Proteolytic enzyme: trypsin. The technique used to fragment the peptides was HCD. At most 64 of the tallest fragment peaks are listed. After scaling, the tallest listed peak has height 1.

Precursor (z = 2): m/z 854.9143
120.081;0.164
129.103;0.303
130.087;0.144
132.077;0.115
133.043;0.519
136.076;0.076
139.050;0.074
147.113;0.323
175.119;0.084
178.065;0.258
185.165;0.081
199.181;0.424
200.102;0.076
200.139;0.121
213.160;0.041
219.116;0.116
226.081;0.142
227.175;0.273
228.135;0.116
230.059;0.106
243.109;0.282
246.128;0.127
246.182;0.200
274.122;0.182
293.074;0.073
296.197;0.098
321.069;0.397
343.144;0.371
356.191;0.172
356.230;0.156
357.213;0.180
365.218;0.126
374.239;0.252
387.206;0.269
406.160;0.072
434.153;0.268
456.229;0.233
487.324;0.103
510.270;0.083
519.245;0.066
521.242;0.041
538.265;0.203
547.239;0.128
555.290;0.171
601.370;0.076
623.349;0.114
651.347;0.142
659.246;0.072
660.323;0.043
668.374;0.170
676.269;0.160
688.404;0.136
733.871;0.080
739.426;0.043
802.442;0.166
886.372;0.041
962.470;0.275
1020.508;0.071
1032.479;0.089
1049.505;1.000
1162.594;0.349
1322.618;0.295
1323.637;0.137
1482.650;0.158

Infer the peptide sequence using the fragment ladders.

Since the precursor at m/z 854.9143 has charge 2+, its neutral mass is 1707.814 Da.

Beginning at water plus a proton (19.018), read the y ions from the C-terminus:
y1 147.113: +128.095 = K
y2 246.182: +99.069 = V
y3 374.239: +128.057 = Q
y4 487.324: +113.085 = L/I
y5 601.370: +114.046 = N
y6 688.404: +87.034 = S
y7 802.442: +114.038 = N
y8 962.470: +160.028 = C(+57.02)
y9 1049.505: +87.035 = S
y10 1162.594: +113.089 = L/I
y11 1322.618: +160.024 = C(+57.02)
y12 1482.650: +160.032 = C(+57.02)
Intact peptide (MH+) less the final y ion: 226.17 = maybe L/I + L/I

The b ladder begins at 1.007 (a proton) and is read from the N-terminus:
b2 227.175: +226.168 = maybe L/I + L/I
b3 387.206: +160.031 = C(+57.02)
b4 547.239: +160.033 = C(+57.02)
b5 660.323: +113.084 = L/I

Combined: {226.168}C(cam)C(cam)LSC(cam)NSNLQVK. These steps give only the mass of each gap. Mass does not tell L from I, so L stands for either.

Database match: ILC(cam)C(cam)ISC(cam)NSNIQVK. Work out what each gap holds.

226.168 = IL (calculated 226.168)
Whole peptide: calculated 1707.811 Da, measured 1707.814.

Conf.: 99%
Assignments: y1+ = 147.113, y2+ = 246.182, y3+ = 374.239, y4+ = 487.324, y5+ = 601.370, y6+ = 688.404, y7+ = 802.442, y8+ = 962.470, y9+ = 1049.505, y10+ = 1162.594, y11+ = 1322.618, y12+ = 1482.650, b2+ = 227.175, b3+ = 387.206, b4+ = 547.239, b5+ = 660.323, y1-H2O+ = 129.103, y1-NH3+ = 130.087, y3-H2O+ = 356.230, y3-NH3+ = 357.213, y9-NH3+ = 1032.479, a2+ = 199.181, a4+ = 519.245, int(NI-CO) = 200.139, int(NI) = 228.135, int(LC(cam)-CO) = 246.128, int(LC(cam)) = 274.122, int(C(cam)C(cam)-CO) = 293.074, int(C(cam)C(cam)) = 321.069, int(NIQ) = 356.191, int(LC(cam)C(cam)) = 434.153, imm(C(cam)) = 133.043